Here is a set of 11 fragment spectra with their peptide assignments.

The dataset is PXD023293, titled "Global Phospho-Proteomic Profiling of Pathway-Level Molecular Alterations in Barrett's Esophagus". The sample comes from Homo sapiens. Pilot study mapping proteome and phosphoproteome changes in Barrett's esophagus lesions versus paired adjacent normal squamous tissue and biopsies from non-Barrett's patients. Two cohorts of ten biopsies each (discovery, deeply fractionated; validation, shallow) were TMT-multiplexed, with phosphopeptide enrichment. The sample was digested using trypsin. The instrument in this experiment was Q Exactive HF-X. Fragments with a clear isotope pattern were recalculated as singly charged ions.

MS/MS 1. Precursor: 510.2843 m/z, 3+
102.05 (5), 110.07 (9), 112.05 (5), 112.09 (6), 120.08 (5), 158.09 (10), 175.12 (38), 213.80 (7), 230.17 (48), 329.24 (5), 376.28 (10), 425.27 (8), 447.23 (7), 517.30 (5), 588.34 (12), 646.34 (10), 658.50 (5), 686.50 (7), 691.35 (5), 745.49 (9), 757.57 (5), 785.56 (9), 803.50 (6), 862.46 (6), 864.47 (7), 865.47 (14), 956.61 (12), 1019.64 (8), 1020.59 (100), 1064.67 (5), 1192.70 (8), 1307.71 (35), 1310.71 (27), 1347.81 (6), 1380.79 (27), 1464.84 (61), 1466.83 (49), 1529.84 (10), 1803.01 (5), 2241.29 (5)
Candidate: [TMT6plex]-K[TMT6plex]VVFC[Carbamidomethyl]M[Oxidation]DR (fairly high, 90%)
Modifications: a TMT 6/10/11-plex tag on the N-terminus, a TMT 6/10/11-plex tag on K1, carbamidomethylation on C5 and oxidation on M6
Calculated monoisotopic mass: 1527.8307 Da
Bonds covered: 3 of 7
Order taken from the database: K1-V2, F4-D7
Fragment assignments: y1 = 175.12, b2 = 686.50, b3 = 785.56, y1-NH3 = 158.09, a2 = 658.50, a3 = 757.57, imm. R-NH3 = 112.09, imm. F = 120.08, intact tag = 230.17

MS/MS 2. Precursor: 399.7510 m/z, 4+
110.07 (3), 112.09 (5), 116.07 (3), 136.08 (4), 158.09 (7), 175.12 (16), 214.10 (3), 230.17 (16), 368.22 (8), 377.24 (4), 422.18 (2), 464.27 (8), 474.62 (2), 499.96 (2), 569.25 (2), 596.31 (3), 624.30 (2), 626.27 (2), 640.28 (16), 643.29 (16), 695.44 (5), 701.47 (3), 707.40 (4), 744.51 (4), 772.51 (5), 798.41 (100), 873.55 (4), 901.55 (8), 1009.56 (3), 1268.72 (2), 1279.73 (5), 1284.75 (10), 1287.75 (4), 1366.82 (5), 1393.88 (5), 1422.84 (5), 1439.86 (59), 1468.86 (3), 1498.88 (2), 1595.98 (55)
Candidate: [TMT6plex]-K[TMT6plex]NAEYK[TMT6plex]R (fairly high, 90%)
Modifications: a TMT 6/10/11-plex tag on the N-terminus, a TMT 6/10/11-plex tag on K1 and a TMT 6/10/11-plex tag on K6
Calculated monoisotopic mass: 1594.9764 Da
Bonds covered: 5 of 6
Order taken from the database: Y5-K6
Fragment assignments: y1 = 175.12, y3 = 695.44, y6 = 1009.56, b2 = 701.47, b3 = 772.51, b4 = 901.55, b6+++ = 474.62, y1-NH3 = 158.09, a3 = 744.51, a4 = 873.55, prec = 1595.98, imm. R-NH3 = 112.09, imm. Y = 136.08, intact tag = 230.17

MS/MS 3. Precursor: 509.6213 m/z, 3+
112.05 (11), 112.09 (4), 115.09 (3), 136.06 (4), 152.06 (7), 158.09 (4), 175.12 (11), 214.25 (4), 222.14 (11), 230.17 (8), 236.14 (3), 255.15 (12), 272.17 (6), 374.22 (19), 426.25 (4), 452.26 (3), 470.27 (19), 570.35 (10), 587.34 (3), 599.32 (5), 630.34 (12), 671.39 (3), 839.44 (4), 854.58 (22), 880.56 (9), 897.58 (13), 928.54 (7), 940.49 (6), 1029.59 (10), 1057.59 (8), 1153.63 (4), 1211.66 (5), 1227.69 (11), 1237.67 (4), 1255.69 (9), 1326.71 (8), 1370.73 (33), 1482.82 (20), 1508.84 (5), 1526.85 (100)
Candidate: [TMT6plex]-GSPVTTREPTPR (high, 99%)
Modifications: a TMT 6/10/11-plex tag on the N-terminus
Calculated monoisotopic mass: 1525.8415 Da
Bonds covered: 7 of 11
Order taken from the database: G1-S2, P3-V4, T6-R7, P9-T10
Fragment assignments: y1 = 175.12, y2 = 272.17, y4 = 470.27, y5 = 599.32, y10 = 1153.63, b2 = 374.22, b4 = 570.35, b5 = 671.39, b7 = 928.54, b8 = 1057.59, b10 = 1255.69, y1-NH3 = 158.09, y2-NH3 = 255.15, y4-H2O = 452.26, y7-NH3 = 839.44, y8-NH3 = 940.49, b10-H2O = 1237.67, a8 = 1029.59, a10 = 1227.69, prec = 1526.85, imm. R-NH3 = 112.09, intact tag = 230.17

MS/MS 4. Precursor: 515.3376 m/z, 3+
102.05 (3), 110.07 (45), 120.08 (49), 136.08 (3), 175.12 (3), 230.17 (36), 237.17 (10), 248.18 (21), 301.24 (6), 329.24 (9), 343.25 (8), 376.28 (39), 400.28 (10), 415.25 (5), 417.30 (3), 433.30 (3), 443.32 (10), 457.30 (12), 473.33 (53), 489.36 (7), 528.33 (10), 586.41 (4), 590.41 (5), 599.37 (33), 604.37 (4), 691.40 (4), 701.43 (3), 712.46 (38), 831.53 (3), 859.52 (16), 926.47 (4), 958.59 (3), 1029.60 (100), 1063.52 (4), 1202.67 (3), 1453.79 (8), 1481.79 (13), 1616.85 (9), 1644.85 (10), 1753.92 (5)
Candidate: [TMT6plex]-NALALFVLPK[TMT6plex] (high, 99%)
Modifications: a TMT 6/10/11-plex tag on the N-terminus and a TMT 6/10/11-plex tag on K10
Calculated monoisotopic mass: 1542.9903 Da
Bonds covered: 8 of 9
Order taken from the database: N1-A2
Fragment assignments: y1 = 376.28, y2 = 473.33, y2++ = 237.17, y3 = 586.41, b2 = 415.25, b3 = 528.33, b4 = 599.37, b5 = 712.46, b6 = 859.52, b7 = 958.59, a6 = 831.53, imm. F = 120.08, intact tag = 230.17

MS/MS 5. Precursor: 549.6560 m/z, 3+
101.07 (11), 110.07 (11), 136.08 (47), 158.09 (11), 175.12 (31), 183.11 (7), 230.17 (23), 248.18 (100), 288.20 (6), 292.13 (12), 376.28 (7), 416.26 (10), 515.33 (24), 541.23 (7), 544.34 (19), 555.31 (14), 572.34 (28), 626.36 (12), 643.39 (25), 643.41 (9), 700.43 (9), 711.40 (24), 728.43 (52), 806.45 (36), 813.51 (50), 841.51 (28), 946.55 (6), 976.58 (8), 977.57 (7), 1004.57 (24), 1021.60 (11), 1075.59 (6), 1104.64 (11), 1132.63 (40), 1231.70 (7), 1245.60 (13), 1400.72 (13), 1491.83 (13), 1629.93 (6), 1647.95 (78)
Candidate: [TMT6plex]-RGEVGIYQVQLR (high, 99%)
Modifications: a TMT 6/10/11-plex tag on the N-terminus
Calculated monoisotopic mass: 1645.9467 Da
Bonds covered: 8 of 11
Order taken from the database: R1-E3, V4-G5
Fragment assignments: y1 = 175.12, y2 = 288.20, y3 = 416.26, y4 = 515.33, y5 = 643.39, y6 = 806.45, b3 = 572.34, b5 = 728.43, b6 = 841.51, b7 = 1004.57, b8 = 1132.63, b9 = 1231.70, y1-NH3 = 158.09, y5-NH3 = 626.36, b3-NH3 = 555.31, b5-NH3 = 711.40, a3 = 544.34, a5 = 700.43, a6 = 813.51, a7 = 976.58, a8 = 1104.64, internal YQ = 292.13, imm. Q = 101.07, imm. Y = 136.08, intact tag = 230.17

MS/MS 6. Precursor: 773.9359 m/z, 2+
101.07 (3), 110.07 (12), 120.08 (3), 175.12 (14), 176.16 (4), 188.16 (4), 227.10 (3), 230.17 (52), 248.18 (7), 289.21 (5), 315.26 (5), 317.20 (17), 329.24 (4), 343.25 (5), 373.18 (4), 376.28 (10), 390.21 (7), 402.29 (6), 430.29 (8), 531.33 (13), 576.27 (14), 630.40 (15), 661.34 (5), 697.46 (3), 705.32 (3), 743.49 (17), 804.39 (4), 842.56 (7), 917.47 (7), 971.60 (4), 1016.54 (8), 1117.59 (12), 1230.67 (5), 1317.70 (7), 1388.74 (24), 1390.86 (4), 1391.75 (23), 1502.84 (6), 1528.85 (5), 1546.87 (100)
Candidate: [TMT6plex]-SITVLVEGENTR (high, 99%)
Modifications: a TMT 6/10/11-plex tag on the N-terminus
Calculated monoisotopic mass: 1545.8565 Da
Bonds covered: 9 of 11
Order taken from the database: G8-E9, N10-T11
Fragment assignments: y1 = 175.12, y3 = 390.21, y5 = 576.27, y6 = 705.32, y7 = 804.39, y8 = 917.47, y9 = 1016.54, y10 = 1117.59, y11 = 1230.67, b1 = 317.20, b2 = 430.29, b3 = 531.33, b4 = 630.40, b5 = 743.49, b6 = 842.56, b7 = 971.60, y3-NH3 = 373.18, a1 = 289.21, a2 = 402.29, prec = 1546.87, intact tag = 230.17

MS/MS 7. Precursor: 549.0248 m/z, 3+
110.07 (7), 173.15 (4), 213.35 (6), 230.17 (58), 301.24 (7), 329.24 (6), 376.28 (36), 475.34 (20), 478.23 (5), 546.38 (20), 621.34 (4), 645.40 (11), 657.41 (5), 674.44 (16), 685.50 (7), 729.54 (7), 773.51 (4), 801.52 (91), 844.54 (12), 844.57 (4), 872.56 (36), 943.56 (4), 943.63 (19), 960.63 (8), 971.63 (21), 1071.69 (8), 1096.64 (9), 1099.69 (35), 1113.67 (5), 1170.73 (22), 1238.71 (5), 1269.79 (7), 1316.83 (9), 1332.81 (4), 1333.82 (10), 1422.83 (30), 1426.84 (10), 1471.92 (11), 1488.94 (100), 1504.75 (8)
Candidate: [TMT6plex]-VK[TMT6plex]DAVQAVK[TMT6plex] (high, 99%)
Modifications: a TMT 6/10/11-plex tag on the N-terminus, a TMT 6/10/11-plex tag on K2 and a TMT 6/10/11-plex tag on K9
Calculated monoisotopic mass: 1644.0543 Da
Bonds covered: 7 of 8
Order taken from the database: K2-D3
Fragment assignments: y1 = 376.28, y2 = 475.34, y3 = 546.38, y4 = 674.44, y5 = 773.51, y6 = 844.54, y8 = 1316.83, b1 = 329.24, b3 = 801.52, b4 = 872.56, b5 = 971.63, b6 = 1099.69, b7 = 1170.73, b8 = 1269.79, y4-NH3 = 657.41, a1 = 301.24, a4 = 844.57, a5 = 943.63, a6 = 1071.69, intact tag = 230.17

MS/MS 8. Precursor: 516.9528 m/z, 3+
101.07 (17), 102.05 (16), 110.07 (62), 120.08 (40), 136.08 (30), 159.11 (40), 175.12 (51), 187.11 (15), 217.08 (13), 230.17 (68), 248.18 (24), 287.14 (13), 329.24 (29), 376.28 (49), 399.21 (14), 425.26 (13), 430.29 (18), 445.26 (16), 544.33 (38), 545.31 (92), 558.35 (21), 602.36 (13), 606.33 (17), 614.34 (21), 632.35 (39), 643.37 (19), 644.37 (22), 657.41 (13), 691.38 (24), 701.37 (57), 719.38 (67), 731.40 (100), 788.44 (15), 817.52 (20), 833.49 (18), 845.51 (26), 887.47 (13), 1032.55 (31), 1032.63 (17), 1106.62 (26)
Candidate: [TMT6plex]-VTDSSVSVQLRE (high, 99%)
Modifications: a TMT 6/10/11-plex tag on the N-terminus
Calculated monoisotopic mass: 1547.8358 Da
Bonds covered: 7 of 11
Order taken from the database: V8-E12
Fragment assignments: y5 = 644.37, y6 = 731.40, b1 = 329.24, b2 = 430.29, b3 = 545.31, b4 = 632.35, b5 = 719.38, y2-NH3 = 287.14, b4-H2O = 614.34, b5-H2O = 701.37, b7-H2O = 887.47, a5 = 691.38, imm. Q = 101.07, imm. E = 102.05, intact tag = 230.17

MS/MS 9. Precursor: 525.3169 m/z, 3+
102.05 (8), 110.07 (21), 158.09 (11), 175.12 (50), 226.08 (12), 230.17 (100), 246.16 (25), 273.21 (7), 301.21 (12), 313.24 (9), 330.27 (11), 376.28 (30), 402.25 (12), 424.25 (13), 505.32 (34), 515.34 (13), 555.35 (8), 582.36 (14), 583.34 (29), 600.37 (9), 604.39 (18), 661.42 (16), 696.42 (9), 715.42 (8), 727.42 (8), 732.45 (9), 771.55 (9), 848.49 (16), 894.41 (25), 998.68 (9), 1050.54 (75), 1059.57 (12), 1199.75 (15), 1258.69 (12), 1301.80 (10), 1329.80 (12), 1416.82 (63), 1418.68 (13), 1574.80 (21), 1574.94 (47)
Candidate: [TMT6plex]-ALK[TMT6plex]LNSNEAR (high, 99%)
Modifications: a TMT 6/10/11-plex tag on the N-terminus and a TMT 6/10/11-plex tag on K3
Calculated monoisotopic mass: 1572.9353 Da
Bonds covered: 6 of 9
Order taken from the database: L2-K3, L4-N5, S6-N7
Fragment assignments: y1 = 175.12, y2 = 246.16, b1 = 301.21, b3 = 771.55, b5 = 998.68, b7 = 1199.75, y1-NH3 = 158.09, a1 = 273.21, imm. E = 102.05, intact tag = 230.17

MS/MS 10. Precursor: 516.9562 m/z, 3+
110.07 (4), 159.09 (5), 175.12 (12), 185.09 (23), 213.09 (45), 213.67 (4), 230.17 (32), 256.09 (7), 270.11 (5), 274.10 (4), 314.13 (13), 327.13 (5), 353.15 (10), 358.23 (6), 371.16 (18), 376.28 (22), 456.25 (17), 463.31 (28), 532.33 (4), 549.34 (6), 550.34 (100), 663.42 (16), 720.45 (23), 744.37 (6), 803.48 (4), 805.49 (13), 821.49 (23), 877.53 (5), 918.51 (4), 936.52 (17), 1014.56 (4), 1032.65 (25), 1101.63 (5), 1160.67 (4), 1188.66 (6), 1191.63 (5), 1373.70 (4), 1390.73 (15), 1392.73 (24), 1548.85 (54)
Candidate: [TMT6plex]-QAAEDK[TMT6plex]SWR (fairly high, 90%)
Modifications: a TMT 6/10/11-plex tag on the N-terminus and a TMT 6/10/11-plex tag on K6
Calculated monoisotopic mass: 1547.8462 Da
Bonds covered: 5 of 8
Order taken from the database: A2-D5
Fragment assignments: y1 = 175.12, y4 = 805.49, y8 = 1191.63, b1 = 358.23, b5 = 744.37, b6 = 1101.63, b7 = 1188.66, a7 = 1160.67, prec = 1548.85, imm. W = 159.09, intact tag = 230.17

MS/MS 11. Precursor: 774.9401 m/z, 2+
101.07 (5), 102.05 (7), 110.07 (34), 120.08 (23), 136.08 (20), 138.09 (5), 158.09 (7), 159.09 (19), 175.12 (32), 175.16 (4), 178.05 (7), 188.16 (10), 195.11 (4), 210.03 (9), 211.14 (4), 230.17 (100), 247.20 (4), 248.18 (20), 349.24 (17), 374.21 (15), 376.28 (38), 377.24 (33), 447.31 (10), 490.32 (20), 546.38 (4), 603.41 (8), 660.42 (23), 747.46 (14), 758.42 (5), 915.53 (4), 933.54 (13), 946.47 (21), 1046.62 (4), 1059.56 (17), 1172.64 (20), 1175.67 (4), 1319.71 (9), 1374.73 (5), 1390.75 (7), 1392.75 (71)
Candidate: [TMT6plex]-FLLGSWLEQAR (high, 99%)
Modifications: a TMT 6/10/11-plex tag on the N-terminus
Calculated monoisotopic mass: 1547.8663 Da
Bonds covered: 9 of 10
Order taken from the database: Q9-A10
Fragment assignments: y1 = 175.12, y3 = 374.21, y8 = 946.47, y9 = 1059.56, y10 = 1172.64, b1 = 377.24, b2 = 490.32, b3 = 603.41, b4 = 660.42, b5 = 747.46, b6 = 933.54, b7 = 1046.62, b8 = 1175.67, y1-NH3 = 158.09, b6-H2O = 915.53, a1 = 349.24, imm. Q = 101.07, imm. E = 102.05, imm. F = 120.08, imm. W = 159.09, intact tag = 230.17